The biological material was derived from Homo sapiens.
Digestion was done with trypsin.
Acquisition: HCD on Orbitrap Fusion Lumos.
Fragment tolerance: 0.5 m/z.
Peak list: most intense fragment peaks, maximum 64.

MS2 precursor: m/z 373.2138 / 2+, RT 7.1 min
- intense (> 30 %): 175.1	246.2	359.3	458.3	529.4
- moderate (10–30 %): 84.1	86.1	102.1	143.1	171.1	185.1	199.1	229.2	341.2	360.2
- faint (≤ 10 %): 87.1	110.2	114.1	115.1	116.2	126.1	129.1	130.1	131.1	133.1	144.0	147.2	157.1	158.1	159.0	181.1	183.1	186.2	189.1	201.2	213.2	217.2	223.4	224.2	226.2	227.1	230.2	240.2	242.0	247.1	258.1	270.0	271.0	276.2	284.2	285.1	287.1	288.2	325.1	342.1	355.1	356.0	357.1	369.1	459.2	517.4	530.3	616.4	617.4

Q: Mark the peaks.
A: 175.1 y1, 246.2 y2, 359.3 y3, 458.3 y4, 529.4 y5, 616.4 y6, 217.2 b2, 288.2 b3, 157.1 y1-H2O, 158.1 y1-NH3, 229.2 y2-NH3, 341.2 y3-H2O, 199.1 b2-H2O, 102.1 a1, 189.1 a2, 86.1 immonium L/I, 360.2 y3+i, 459.2 y4+i, 530.3 y5+i, 617.4 y6+i

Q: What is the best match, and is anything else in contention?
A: ESAVIAR (0.99)